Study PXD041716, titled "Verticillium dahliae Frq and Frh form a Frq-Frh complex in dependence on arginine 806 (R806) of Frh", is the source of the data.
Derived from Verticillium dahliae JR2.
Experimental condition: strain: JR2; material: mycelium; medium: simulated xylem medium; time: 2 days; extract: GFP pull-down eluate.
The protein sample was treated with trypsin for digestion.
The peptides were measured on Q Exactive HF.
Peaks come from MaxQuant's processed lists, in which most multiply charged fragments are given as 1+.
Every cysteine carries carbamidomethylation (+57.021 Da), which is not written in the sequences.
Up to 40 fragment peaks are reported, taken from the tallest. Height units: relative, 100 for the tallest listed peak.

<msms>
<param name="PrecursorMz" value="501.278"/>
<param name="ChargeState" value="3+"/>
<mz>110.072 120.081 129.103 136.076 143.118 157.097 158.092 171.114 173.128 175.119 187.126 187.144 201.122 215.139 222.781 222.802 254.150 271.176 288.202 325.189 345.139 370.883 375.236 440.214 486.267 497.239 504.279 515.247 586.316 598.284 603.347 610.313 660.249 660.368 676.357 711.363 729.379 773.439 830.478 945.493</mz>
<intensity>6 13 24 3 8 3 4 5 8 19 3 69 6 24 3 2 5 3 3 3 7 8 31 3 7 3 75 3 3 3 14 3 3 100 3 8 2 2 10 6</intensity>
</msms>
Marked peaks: 175.119 = y1 +R, 288.202 = y2 +L, 375.236 = y3 +S, 504.279 = y4 +E, 603.347 = y5 +V, 660.368 = y6 +G, 830.478 = y8 +GL, 945.493 = y9 +D, 215.139 = b2 +TI, 729.379 = b8, 158.092 = y1-NH3, 271.176 = y2-NH3, 486.267 = y4-H2O, 586.316 = y5-NH3, 711.363 = b8-H2O, 187.144 = a2, 129.103 = internal GV-CO, 143.118 = internal IG-CO, 157.097 = internal GV, 171.114 = internal IG, 173.128 = internal SL-CO, 201.122 = internal SL, 345.139 = internal GTAD
Best hit: TIIGTADGLGVESLR [confident, 99%]
Modifications: none
Share of listed intensity explained: 86%
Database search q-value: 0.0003
Residues whose order the peaks leave open: T1-I2, I3-A6